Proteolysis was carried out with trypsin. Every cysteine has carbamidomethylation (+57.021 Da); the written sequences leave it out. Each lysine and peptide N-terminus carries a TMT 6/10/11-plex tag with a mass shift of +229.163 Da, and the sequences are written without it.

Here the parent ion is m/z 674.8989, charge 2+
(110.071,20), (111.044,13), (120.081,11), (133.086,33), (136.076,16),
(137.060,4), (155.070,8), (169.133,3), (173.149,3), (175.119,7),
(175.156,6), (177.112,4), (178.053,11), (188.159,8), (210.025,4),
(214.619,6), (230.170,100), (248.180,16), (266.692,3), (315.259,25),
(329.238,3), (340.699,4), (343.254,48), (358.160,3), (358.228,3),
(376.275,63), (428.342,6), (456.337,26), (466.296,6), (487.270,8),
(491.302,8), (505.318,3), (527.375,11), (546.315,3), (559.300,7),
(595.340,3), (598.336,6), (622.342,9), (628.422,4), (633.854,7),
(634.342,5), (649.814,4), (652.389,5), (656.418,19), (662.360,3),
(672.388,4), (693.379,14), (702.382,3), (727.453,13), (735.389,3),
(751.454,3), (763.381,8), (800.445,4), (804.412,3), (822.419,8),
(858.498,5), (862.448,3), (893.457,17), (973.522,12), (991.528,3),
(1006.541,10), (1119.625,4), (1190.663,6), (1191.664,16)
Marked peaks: 376.275: y1+ +K, 491.302: y2+ +D, 622.342: y3+ +M, 693.379: y4+ +A, 822.419: y5+ +E, 893.457: y6+ +A, 1006.541: y7+ +I, 343.254: b1+ +L, 456.337: b2+ +I, 527.375: b3+ +A, 656.418: b4+ +E, 727.453: b5+ +A, 858.498: b6+ +M, 973.522: b7+ +D, 804.412: y5-H2O+, 315.259: a1+, 428.342: a2+, 628.422: a4+, 230.170: intact tag
Suggested sequence: LIAEAMDK, probability 99%
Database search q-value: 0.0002 | Precursor neutral mass: 1347.783 Da | Order taken from the database: none